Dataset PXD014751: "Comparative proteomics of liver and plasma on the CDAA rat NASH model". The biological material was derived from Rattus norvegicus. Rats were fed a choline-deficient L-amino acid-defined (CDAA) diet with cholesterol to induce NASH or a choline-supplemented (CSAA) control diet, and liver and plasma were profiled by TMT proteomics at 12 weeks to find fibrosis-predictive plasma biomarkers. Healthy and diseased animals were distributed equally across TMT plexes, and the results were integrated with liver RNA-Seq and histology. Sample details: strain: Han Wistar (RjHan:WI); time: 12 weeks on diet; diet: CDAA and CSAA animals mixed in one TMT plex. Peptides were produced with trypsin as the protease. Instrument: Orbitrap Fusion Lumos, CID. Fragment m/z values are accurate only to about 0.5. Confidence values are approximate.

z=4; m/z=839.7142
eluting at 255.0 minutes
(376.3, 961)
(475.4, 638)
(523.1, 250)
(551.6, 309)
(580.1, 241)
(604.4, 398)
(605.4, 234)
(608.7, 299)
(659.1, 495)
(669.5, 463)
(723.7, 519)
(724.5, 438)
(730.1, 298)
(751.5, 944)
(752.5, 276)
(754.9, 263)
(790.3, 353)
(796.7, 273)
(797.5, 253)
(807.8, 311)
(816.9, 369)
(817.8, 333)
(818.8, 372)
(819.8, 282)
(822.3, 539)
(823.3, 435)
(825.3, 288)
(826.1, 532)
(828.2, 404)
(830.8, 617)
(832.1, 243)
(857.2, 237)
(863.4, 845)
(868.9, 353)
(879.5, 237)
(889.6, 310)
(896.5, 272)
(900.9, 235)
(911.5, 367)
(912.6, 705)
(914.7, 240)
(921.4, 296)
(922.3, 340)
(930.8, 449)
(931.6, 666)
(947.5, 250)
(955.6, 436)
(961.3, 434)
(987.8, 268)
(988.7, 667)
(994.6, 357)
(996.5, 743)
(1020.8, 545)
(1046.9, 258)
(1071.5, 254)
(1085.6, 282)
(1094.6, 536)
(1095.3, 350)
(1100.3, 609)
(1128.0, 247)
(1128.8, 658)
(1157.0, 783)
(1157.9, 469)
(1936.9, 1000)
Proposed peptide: [+229.1629]-NVLIFDLGGGTFDVSILTIDDGIFEVK[+229.1629] - 0.99
Modified residues: a TMT 6/10/11-plex tag on the N-terminus and a TMT 6/10/11-plex tag on K27; Chemical formula: C150[13C]8H249N31[15N]2O46; Calculated monoisotopic mass: 3354.8369 Da; Mass error: -2.7 ppm; Bond coverage: 16 of 26; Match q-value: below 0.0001; Protein: Heat shock 70 kDa protein 1B (Hspa1b, P0DMW1); Residues: 194-220; Protein's organism: Rattus norvegicus; Order not fixed by the main ion series: N1-I4, F5-D6, F12-D13, V14-S15, I19-D21, G22-I23
Assignments: {"y1": 376.3, "y2": 475.4, "b7²⁺": 523.1, "b9²⁺": 580.1, "y3": 604.4, "b4": 669.5, "y4": 751.5, "y4 isotope": 752.5, "b13²⁺": 790.3, "y12²⁺": 796.7, "y14²⁺": 889.6, "y6": 921.4, "b6": 931.6, "b17²⁺": 996.5, "y16²⁺": 1020.8, "b18²⁺": 1046.9, "y17²⁺": 1071.5, "y19²⁺": 1128.0, "y20²⁺": 1157.0}